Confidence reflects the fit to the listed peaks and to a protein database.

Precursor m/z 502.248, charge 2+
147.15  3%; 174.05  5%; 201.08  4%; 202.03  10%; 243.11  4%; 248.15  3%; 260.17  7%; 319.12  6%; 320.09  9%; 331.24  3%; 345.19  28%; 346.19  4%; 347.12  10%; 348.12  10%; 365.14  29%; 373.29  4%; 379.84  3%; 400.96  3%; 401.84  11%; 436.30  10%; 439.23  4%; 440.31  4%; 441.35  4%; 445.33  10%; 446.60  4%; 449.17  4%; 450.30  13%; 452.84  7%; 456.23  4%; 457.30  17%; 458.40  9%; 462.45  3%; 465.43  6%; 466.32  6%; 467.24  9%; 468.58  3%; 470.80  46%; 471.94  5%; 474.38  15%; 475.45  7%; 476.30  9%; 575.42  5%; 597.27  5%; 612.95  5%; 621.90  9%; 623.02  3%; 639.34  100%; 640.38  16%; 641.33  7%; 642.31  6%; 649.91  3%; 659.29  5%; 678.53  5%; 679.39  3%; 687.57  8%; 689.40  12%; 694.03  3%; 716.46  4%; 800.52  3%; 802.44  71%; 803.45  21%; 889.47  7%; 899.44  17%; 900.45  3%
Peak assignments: 147.15 (y(1) +K) | 248.15 (y(2) +T) | 345.19 (y(3) +P) | 639.34 (y(5) +FF) | 320.09 (y(5)++) | 802.44 (y(6) +Y) | 401.84 (y(6)++) | 889.47 (y(7) +S) | 445.33 (y(7)++) | 202.03 (b(2) +NS) | 365.14 (b(3) +Y) | 659.29 (b(5) +FF) | 436.30 (y(7)-H2O++) | 347.12 (b(3)-H2O) | 174.05 (a(2)) | 640.38 (y(5) M+1) | 803.45 (y(6) M+1)
Assignment: NSYFFPTK (99%)
Chemical formula: C49H66N10O13; Cleavages seen: 6 of 7; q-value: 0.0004; Source protein: Protein p102 (P102, Q601M0); Taxon: Mesomycoplasma hyopneumoniae; Precursor neutral mass: 1002.481 Da; Specificity: one end was not made by the enzyme

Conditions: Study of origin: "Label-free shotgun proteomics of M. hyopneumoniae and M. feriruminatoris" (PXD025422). Species in the dataset: Mesomycoplasma hyopneumoniae 232 and Mycoplasma feriruminatoris. Experimental condition: strain: 232; material: cells; medium: Hayflick medium without glucose with 0.5% sodium pyruvate; time: 48 h growth. Proteins were subjected to digestion with trypsin. Acquisition: CID on LTQ Orbitrap Velos. Fragment masses are of low resolution, good to about 0.5 m/z.